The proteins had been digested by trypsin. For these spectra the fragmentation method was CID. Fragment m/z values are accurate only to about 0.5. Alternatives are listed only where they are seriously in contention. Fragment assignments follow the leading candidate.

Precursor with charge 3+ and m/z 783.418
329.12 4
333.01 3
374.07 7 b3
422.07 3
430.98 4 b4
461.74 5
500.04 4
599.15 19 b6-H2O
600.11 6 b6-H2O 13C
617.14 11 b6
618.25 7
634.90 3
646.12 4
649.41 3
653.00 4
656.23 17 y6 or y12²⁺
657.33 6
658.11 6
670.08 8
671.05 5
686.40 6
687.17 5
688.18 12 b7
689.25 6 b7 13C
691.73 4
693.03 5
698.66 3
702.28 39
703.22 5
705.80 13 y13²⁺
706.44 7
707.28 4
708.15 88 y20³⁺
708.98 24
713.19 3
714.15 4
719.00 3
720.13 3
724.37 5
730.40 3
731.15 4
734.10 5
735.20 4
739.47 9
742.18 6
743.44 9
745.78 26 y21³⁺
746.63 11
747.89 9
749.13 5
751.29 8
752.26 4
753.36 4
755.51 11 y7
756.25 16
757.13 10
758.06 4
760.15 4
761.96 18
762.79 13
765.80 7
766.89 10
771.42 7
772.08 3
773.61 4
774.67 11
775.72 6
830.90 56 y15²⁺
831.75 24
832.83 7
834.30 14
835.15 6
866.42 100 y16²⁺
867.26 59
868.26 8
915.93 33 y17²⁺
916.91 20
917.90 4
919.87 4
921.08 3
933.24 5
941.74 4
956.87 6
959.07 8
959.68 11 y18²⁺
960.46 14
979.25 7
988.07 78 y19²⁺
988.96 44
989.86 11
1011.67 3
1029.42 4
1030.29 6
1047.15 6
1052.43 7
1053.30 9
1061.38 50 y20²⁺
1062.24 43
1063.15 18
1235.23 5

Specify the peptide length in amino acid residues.
A total of 22 residues.

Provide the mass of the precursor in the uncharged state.
2347.232 Da, from (m/z − 1.00728) × 3.

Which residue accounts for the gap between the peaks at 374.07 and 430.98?
That is a gap of 56.91, so it matches glycine (G) (residue mass 57.02).

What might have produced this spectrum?
ILM(+15.99)GSVASYVM(+15.99)SNAHVPVTIVK
How sure: firm

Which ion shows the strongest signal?
m/z 866.42 represents y16²⁺, namely the last 16 residues (ASYVMSNAHVPVTIVK), charge 2+.

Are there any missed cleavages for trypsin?
Zero.

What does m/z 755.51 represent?
m/z 755.51 is due to y7, that is, the last 7 residues (VPVTIVK), charge 1+.